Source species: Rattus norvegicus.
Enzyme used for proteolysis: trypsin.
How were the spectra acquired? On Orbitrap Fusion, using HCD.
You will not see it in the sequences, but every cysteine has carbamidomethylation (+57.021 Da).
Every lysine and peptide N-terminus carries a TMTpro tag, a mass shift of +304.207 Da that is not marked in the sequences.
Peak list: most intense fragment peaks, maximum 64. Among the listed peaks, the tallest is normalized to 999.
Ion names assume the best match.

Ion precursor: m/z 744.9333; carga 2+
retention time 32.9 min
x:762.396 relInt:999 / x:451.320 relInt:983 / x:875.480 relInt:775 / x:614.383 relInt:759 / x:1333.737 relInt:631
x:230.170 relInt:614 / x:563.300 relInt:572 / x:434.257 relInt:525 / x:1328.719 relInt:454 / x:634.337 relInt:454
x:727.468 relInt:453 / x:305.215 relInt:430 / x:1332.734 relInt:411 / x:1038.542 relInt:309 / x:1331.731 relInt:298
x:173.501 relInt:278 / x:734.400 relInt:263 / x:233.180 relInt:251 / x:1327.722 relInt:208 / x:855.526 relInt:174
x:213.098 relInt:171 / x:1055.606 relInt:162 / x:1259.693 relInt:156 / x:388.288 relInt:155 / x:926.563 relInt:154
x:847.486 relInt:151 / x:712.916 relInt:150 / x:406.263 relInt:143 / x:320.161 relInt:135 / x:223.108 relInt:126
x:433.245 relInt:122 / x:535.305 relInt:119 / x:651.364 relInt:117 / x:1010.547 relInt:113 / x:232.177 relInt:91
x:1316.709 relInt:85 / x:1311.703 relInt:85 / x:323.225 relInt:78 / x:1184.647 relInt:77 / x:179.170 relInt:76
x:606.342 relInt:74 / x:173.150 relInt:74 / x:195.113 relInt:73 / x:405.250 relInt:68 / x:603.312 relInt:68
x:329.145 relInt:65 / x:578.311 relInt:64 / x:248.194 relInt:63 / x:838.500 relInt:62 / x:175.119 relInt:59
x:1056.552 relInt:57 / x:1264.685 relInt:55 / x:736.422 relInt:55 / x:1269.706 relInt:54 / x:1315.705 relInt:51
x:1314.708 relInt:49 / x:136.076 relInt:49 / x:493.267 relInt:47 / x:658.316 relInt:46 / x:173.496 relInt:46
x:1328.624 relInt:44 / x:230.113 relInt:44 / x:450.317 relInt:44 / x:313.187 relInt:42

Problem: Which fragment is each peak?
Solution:
136.076  imm Y
305.215  intact tag
313.187  int. AQL
329.145  int. EAQ
406.263  a1
434.257  b1
451.320  y1
535.305  a2
563.300  b2
606.342  a3
614.383  y2
634.337  b3
727.468  y3
734.400  a4
736.422  prec-NH3^2
762.396  b4
838.500  y4-NH3
847.486  a5
855.526  y4
875.480  b5
926.563  y5
1010.547  a6
1038.542  b6
1055.606  y6

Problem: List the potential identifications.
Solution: EEAQLYK - very strong, 99%